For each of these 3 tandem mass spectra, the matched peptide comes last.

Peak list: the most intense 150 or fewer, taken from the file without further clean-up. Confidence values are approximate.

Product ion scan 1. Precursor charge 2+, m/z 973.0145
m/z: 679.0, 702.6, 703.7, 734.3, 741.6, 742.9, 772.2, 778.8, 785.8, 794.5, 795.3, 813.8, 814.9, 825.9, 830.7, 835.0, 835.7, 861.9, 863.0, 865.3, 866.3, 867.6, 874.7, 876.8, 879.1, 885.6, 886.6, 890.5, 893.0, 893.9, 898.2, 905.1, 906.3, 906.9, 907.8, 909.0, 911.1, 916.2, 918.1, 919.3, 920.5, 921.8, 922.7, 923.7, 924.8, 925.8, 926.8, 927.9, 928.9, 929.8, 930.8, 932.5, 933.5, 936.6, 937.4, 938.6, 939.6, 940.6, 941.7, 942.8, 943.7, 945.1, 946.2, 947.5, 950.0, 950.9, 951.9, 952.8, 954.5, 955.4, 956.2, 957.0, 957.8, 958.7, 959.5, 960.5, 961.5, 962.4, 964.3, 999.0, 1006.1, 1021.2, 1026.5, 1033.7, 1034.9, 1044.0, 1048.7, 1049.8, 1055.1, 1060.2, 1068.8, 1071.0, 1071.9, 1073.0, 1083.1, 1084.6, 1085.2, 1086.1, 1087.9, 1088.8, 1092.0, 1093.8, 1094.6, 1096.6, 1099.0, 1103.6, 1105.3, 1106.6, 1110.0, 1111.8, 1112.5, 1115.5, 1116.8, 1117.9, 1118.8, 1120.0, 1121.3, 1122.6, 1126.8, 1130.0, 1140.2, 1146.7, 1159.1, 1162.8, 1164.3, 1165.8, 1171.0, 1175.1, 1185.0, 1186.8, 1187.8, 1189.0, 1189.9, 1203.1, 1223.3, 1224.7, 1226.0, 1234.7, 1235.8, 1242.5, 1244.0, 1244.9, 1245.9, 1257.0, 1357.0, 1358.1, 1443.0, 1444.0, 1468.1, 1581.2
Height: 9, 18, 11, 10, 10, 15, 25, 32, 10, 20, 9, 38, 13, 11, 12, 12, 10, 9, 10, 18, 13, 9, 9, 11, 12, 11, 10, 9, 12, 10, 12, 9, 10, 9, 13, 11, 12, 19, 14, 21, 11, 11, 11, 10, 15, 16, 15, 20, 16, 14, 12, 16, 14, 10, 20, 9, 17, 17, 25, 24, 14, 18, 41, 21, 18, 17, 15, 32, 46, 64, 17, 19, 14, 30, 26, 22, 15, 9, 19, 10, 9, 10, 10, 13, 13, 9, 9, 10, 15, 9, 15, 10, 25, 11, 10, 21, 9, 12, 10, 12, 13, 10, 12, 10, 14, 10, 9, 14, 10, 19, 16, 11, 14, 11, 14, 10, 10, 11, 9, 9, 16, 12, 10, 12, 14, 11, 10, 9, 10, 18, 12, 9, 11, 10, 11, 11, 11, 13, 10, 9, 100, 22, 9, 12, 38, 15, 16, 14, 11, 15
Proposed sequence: EFLAQLGDLQQTHVFAK
Probability correct: 0.99
What each peak is: 830.7 (y7); 958.7 (y8); 1071.9 (y9); 1186.8 (y10); 1244.0 (y11); 1357.0 (y12); 778.8 (y14++); 874.7 (b8); 1581.2 (b14); 702.6 (y6 or b6); 964.3 (precursor-H2O++); 1073.0 (y9 isotope); 1187.8 (y10 isotope); 1244.9 (y11 isotope); 1358.1 (y12 isotope)

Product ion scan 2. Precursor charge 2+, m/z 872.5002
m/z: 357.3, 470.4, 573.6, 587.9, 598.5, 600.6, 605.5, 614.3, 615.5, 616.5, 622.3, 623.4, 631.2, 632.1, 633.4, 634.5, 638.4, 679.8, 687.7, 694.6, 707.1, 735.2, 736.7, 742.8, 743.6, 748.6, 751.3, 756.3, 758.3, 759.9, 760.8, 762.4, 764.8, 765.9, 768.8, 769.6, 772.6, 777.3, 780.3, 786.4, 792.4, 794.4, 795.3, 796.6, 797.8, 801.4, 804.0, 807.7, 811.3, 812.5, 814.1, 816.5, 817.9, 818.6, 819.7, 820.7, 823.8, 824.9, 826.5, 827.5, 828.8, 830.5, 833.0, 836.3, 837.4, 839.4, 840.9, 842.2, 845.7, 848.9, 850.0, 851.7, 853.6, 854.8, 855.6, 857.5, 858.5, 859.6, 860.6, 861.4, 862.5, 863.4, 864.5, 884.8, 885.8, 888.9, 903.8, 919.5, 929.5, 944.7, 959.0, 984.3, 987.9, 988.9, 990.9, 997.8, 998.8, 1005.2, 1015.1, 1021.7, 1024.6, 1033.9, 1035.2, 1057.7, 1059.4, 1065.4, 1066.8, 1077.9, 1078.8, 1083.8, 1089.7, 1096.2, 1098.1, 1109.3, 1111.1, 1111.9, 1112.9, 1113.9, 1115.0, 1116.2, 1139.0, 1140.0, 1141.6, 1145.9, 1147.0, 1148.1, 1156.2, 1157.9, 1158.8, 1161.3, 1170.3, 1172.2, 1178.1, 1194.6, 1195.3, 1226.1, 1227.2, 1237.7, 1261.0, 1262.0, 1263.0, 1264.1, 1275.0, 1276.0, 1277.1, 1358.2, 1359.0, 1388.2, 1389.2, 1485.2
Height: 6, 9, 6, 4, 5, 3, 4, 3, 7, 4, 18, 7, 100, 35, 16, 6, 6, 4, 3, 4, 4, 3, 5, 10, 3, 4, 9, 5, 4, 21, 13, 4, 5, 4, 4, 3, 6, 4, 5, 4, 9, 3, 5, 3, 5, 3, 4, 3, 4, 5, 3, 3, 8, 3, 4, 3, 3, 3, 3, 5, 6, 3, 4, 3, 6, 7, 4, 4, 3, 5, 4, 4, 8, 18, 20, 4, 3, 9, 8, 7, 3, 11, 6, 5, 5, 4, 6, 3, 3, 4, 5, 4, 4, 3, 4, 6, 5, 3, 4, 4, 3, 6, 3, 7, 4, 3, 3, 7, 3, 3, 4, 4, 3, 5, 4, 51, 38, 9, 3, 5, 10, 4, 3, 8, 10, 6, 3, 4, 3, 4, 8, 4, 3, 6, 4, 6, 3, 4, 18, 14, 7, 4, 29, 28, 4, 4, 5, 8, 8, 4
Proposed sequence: DQIIYPLTLNEAIIK
Probability correct: 0.98
What each peak is: 573.6 (y5); 687.7 (y6); 1111.9 (y10); 1275.0 (y11); 751.3 (y13++); 357.3 (b3); 470.4 (b4); 633.4 (b5); 944.7 (b8); 1057.7 (b9); 615.5 (b5-H2O); 605.5 (a5); 634.5 (b5 isotope); 1112.9 (y10 isotope); 1276.0 (y11 isotope)

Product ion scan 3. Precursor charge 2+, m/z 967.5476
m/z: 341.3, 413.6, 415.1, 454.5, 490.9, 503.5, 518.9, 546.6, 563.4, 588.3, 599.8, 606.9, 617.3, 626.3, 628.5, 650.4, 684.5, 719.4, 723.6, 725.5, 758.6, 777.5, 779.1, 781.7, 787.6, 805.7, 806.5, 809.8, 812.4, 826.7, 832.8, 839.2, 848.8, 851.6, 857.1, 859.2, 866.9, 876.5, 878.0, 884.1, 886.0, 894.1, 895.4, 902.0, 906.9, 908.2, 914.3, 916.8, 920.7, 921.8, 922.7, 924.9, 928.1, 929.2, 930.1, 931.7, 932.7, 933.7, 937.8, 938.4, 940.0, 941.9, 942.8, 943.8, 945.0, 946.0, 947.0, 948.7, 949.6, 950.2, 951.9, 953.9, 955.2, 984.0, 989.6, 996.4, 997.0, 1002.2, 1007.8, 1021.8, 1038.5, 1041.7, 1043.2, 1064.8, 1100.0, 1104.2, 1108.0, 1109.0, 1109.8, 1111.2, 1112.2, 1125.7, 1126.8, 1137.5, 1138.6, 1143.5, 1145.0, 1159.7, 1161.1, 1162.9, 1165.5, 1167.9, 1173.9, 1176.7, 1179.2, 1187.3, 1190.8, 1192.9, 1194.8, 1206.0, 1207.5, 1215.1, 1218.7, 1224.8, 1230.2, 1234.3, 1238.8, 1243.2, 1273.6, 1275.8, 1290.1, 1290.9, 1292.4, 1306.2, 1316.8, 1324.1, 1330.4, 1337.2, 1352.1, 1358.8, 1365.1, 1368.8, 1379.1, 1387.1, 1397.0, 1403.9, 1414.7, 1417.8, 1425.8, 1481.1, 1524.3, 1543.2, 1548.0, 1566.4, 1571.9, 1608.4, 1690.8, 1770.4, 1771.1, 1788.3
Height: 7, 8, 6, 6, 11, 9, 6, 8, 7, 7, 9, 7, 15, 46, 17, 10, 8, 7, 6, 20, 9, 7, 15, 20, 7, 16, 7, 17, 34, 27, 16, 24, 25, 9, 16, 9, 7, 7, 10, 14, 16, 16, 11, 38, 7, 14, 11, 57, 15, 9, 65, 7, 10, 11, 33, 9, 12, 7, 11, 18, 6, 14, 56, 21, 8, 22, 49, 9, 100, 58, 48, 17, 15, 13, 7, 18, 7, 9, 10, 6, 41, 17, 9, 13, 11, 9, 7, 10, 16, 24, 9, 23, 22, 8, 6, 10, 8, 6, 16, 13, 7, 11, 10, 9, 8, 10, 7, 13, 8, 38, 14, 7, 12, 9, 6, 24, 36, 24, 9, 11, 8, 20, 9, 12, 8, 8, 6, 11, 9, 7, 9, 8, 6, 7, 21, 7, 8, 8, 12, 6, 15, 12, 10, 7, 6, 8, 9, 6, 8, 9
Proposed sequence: DLILQIIGEITVSGATYK
Probability correct: 0.85
What each peak is: 626.3 (y6); 725.5 (y7); 826.7 (y8); 1125.7 (y11); 563.4 (y11++); 1238.8 (y12); 809.8 (b7); 1109.0 (b10); 1192.9 (b11-NH3); 1290.9 (b12-H2O); 1771.1 (b17-NH3); 781.7 (a7)

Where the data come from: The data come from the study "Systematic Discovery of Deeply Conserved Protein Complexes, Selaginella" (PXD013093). The biological material was derived from Selaginella moellendorffii. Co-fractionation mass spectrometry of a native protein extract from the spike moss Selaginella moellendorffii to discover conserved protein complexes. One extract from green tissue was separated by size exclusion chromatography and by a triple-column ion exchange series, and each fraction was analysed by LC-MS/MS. Proteins were digested with trypsin. Measured on Orbitrap Fusion Lumos. Fragment masses are of low resolution, good to about 0.5 m/z.